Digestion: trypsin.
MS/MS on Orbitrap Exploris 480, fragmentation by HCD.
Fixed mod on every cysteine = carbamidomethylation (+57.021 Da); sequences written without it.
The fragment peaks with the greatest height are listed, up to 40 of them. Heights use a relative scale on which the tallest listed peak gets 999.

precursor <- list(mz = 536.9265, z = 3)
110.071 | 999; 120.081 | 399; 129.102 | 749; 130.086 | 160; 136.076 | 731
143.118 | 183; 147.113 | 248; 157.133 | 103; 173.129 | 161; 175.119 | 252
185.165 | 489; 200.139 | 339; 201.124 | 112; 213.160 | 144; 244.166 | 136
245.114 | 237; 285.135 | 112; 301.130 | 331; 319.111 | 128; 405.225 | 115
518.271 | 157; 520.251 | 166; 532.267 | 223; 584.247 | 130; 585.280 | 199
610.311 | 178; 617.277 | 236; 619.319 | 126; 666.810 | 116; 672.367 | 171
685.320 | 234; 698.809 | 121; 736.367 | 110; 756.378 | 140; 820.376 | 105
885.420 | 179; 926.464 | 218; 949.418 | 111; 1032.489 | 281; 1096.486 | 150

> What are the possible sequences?
VLYHFEHVDM[Oxidation]FR
Match confidence: 99%

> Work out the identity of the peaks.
{"175.119": "y1", "584.247": "y4", "820.376": "y6", "949.418": "y7", "1096.486": "y8", "617.277": "y9++", "698.809": "y10++", "213.160": "b2", "405.225": "y3-CH4SO", "520.251": "y4-CH4SO", "619.319": "y5-CH4SO", "756.378": "y6-CH4SO", "885.420": "y7-CH4SO", "1032.489": "y8-CH4SO", "585.280": "y9-CH4SO++", "666.810": "y10-CH4SO++", "185.165": "a2", "285.135": "internal-HF", "301.130": "internal-YH", "110.071": "Imm-H", "120.081": "Imm-F", "136.076": "Imm-Y"}

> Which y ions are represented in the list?
y1, y4, y6, y7, y8, y9 and y10.

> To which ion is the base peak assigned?
The ion observed at m/z 110.071 is Imm-H. It represents the immonium ion of histidine.

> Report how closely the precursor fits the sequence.
The theoretical m/z is 536.9258, which gives an error of +1.4 ppm.